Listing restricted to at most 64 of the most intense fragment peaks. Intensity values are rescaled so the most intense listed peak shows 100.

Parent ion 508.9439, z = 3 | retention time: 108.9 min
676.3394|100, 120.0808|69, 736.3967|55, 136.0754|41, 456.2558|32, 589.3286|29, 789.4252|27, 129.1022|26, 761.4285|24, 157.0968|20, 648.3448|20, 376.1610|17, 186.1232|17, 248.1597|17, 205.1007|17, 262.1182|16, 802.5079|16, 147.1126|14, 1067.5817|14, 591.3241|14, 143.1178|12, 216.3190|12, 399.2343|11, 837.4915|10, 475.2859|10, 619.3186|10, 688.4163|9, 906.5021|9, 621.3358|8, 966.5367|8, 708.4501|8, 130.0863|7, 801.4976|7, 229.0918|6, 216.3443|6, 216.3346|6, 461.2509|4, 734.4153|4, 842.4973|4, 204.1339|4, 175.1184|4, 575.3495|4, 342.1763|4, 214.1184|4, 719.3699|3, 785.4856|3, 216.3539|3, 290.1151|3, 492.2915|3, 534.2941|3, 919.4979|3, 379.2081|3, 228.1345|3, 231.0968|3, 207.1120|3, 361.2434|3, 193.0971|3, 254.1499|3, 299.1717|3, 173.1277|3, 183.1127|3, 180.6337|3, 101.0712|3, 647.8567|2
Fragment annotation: y1 147.1126, y2 248.1597, y3 361.2434, y4 475.2859, y5 589.3286, y6 736.3967, y8 906.5021, b3 399.2343, b4 456.2558, b5 619.3186, b6 676.3394, b7 789.4252, y1-H2O 129.1022, y1-NH3 130.0863, y6-NH3 719.3699, a5 591.3241, a6 648.3448, a7 761.4285, int(NI) 228.1345, int(NN) 229.0918, int(FN) 262.1182, int(NNI) 342.1763, int(FNN) 376.1610, Imm-F 120.0808, Imm-Y 136.0754
Proposed sequence: RIEGYGLFNNITK [99%]
Modifications: none; Mass error: +0.2 ppm; Bond coverage: 10 of 12; Observed mass: 1523.810 Da; Residues the ladder does not order: R1-E3

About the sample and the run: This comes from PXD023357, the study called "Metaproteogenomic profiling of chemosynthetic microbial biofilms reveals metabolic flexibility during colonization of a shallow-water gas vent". Metaproteogenomic study of filamentous chemosynthetic microbial biofilms at a shallow-water CO2/H2S gas vent, comparing a young biofilm (grown 4 days on glass slides) with an established filament community on rocks. One sample of each stage was analysed by label-free metaproteomics, with metagenomes used for protein identification. Sample conditions: organism: microbial mat metagenome (Epsilon- and Gammaproteobacteria); material: filamentous microbial biofilm; setting: shallow-water marine gas vent, about 3 m depth; extract: total protein, Laemmli buffer and urea, in-gel trypsin digest; method: label-free nanoLC-MS/MS, C18, Q Exactive HF, data-dependent acquisition. Peptides were produced with trypsin as the protease.